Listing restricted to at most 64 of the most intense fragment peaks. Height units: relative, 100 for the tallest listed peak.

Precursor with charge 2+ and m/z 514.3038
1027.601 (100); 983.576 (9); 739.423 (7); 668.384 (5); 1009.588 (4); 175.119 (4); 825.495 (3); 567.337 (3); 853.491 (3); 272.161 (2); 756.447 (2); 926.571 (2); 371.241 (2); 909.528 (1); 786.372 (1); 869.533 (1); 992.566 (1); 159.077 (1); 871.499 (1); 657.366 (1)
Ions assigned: b2 159.077; y1 175.119; b3 272.161; y3 371.241; y5-NH3 567.337; b7 657.366; y6-NH3 668.384; y7-NH3 739.423; y7 756.447; a9 825.495; b9 853.491; y8 869.533; y9-NH3 909.528; p 1027.601
Peptide: TGLATGRPVR (prob. 99%)
Monoisotopic mass: 1026.5934 Da; Matched intensity: 88%; Cleavages seen: 4 of 9; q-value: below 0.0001; Precursor neutral mass: 1026.593 Da

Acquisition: Experimental condition: organism: Cuerna striata; material: spermatostyles (pooled from several males); extract: SDS-PAGE gel slice, in-gel tryptic digest; fraction: gel slice 2. Digestion was done with trypsin. These spectra were measured on Orbitrap Fusion Lumos.